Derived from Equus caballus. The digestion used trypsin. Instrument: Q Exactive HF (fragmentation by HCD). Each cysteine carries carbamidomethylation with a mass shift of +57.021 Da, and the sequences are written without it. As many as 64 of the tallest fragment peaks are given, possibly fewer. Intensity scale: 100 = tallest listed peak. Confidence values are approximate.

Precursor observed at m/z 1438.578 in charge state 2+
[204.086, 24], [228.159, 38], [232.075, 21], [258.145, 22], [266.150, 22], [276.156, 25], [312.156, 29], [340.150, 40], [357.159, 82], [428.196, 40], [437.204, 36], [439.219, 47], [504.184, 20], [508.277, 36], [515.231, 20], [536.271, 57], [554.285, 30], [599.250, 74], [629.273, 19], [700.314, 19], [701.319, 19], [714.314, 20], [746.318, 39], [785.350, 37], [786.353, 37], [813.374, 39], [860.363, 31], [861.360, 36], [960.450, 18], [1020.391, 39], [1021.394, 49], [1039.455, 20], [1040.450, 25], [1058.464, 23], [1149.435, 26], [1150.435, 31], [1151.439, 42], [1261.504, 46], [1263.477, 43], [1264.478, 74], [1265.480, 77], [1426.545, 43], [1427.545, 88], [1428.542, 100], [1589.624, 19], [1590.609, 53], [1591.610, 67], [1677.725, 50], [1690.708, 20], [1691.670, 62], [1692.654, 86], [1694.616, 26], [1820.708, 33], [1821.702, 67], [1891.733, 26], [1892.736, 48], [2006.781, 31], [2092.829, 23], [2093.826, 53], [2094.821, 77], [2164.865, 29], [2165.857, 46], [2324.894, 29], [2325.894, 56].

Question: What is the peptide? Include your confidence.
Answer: ELDPVCASNAETYYNECNFCYEK (confidence 99%)

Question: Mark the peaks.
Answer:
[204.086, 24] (none), [228.159, 38] (none), [232.075, 21] (none), [258.145, 22] (y2-H2O), [266.150, 22] (none), [276.156, 25] (y2), [312.156, 29] (int(DPV)), [340.150, 40] (b3-H2O), [357.159, 82] (int(PVC)), [428.196, 40] (int(PVCA)), [437.204, 36] (b4-H2O), [439.219, 47] (y3), [504.184, 20] (none), [508.277, 36] (none), [515.231, 20] (int(PVCAS)), [536.271, 57] (b5-H2O), [554.285, 30] (b5), [599.250, 74] (y4), [629.273, 19] (int(PVCASN)), [700.314, 19] (none), [701.319, 19] (none), [714.314, 20] (b6), [746.318, 39] (y5), [785.350, 37] (b7), [786.353, 37] (b7 13C), [813.374, 39] (none), [860.363, 31] (y6), [861.360, 36] (none), [960.450, 18] (none), [1020.391, 39] (y7), [1021.394, 49] (y7 13C), [1039.455, 20] (b10-H2O), [1040.450, 25] (b10-H2O 13C), [1058.464, 23] (none), [1149.435, 26] (y8), [1150.435, 31] (y8 13C), [1151.439, 42] (y8 13C2), [1261.504, 46] (none), [1263.477, 43] (y9), [1264.478, 74] (none), [1265.480, 77] (none), [1426.545, 43] (y10), [1427.545, 88] (none), [1428.542, 100] (none), [1589.624, 19] (none), [1590.609, 53] (none), [1591.610, 67] (none), [1677.725, 50] (none), [1690.708, 20] (none), [1691.670, 62] (none), [1692.654, 86] (none), [1694.616, 26] (none), [1820.708, 33] (none), [1821.702, 67] (none), [1891.733, 26] (none), [1892.736, 48] (none), [2006.781, 31] (none), [2092.829, 23] (none), [2093.826, 53] (none), [2094.821, 77] (none), [2164.865, 29] (none), [2165.857, 46] (none), [2324.894, 29] (none), [2325.894, 56] (none).